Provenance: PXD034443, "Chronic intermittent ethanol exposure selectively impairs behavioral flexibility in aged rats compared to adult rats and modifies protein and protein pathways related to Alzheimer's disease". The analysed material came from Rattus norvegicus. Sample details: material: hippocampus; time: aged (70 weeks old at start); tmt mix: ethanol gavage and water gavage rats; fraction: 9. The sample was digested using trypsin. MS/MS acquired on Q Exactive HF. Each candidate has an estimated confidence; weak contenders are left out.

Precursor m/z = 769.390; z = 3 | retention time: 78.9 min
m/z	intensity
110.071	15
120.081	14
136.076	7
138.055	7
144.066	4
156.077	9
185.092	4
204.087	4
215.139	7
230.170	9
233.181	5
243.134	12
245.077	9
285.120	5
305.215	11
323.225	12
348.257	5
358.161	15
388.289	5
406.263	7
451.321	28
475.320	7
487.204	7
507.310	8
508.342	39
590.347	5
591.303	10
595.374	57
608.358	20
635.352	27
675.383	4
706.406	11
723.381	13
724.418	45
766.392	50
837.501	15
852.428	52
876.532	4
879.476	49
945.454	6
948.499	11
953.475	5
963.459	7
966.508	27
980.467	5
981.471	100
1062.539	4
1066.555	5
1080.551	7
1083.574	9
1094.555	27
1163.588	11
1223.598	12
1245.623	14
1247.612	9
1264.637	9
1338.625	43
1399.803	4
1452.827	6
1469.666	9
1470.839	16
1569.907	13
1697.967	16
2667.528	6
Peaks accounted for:
ion	m/z
y1 +K(+304.21)	451.321
y2 +G	508.342
y3 +S	595.374
y4 +E	724.418
y5 +L	837.501
y7 +DM	1083.574
b1 +(+304.21)-T	406.263
b2 +T	507.310
b3 +T	608.358
b4 +N(+0.98)	723.381
b5 +E	852.428
b6 +E	981.471
b7 +L	1094.555
b8 +E	1223.598
b9 +D	1338.625
b10 +M	1469.666
y4-18	706.406
b3-18	590.347
b6-18	963.459
a6	953.475
a7	1066.555
EL-28 internal	215.139
EL internal	243.134
N(+0.98)E internal	245.077
LED internal	358.161
N(+0.98)EEL internal	487.204
tag ion	305.215
Best match: (+304.21)-TTTN(+0.98)EELEDMLESGK(+304.21) (99%)
Modified residues: a TMTpro tag on the N-terminus, deamidation on N4 and a TMTpro tag on K15 | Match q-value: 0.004 | Taxon: Rattus norvegicus | Observed mass: 2305.148 Da | Stretches of unproven order: none